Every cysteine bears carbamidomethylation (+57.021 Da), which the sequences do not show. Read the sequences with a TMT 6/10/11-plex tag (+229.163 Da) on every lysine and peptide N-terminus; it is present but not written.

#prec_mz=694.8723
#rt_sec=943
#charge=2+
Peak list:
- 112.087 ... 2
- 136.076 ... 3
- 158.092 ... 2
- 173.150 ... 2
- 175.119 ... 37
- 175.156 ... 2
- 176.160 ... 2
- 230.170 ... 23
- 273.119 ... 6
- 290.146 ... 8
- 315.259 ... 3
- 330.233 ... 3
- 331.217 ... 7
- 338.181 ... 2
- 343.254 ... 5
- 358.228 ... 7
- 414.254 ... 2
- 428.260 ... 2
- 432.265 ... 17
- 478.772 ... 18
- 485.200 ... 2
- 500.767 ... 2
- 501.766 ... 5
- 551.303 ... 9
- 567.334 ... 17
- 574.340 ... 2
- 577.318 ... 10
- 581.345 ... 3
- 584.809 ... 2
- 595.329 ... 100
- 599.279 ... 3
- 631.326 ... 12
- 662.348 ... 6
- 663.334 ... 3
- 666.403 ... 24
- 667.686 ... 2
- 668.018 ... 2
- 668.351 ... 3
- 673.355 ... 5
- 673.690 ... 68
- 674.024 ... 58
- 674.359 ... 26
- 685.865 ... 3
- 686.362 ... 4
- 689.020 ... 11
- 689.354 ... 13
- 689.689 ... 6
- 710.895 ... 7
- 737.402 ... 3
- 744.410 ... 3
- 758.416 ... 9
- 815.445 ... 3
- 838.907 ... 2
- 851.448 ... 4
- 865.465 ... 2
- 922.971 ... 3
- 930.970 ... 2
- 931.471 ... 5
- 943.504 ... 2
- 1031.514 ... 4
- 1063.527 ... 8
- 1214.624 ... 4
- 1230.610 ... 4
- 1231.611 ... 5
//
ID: QSADIAQGVDR
Posterior probability: 0.99
Chemical formula: C54[13C]4H98N17[15N]O21
Calculated mass: 1387.7258 Da
Error: +3.0 ppm
Cleavages seen: 7 of 10
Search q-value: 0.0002
Source protein: S-adenosylmethionine synthase (metK, A0A6P1ZJX8)
Protein's organism: Oceanidesulfovibrio marinus
Precursor neutral mass: 1387.730 Da
Residues whose order the peaks leave open: S2-D4, G8-V9
Fragment annotation:
m/z 112.09: R-NH3 immonium
m/z 158.09: y1-NH3
m/z 175.12: y1
m/z 230.17: intact tag
m/z 273.12: y2-NH3
m/z 290.15: y2
m/z 330.23: a1
m/z 358.23: b1
m/z 631.33: b4
m/z 685.87: prec-H2O(2+)
m/z 686.36: prec-NH3(2+)
m/z 744.41: b5
m/z 758.42: y7
m/z 815.45: b6
m/z 943.50: b7
m/z 1031.51: y10
m/z 1214.62: b10

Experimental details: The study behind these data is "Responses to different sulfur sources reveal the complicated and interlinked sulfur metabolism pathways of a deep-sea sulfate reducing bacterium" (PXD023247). The sample under study is from Oceanidesulfovibrio marinus. Protein digestion was performed with trypsin. Recorded with HCD fragmentation (instrument: Q Exactive Plus).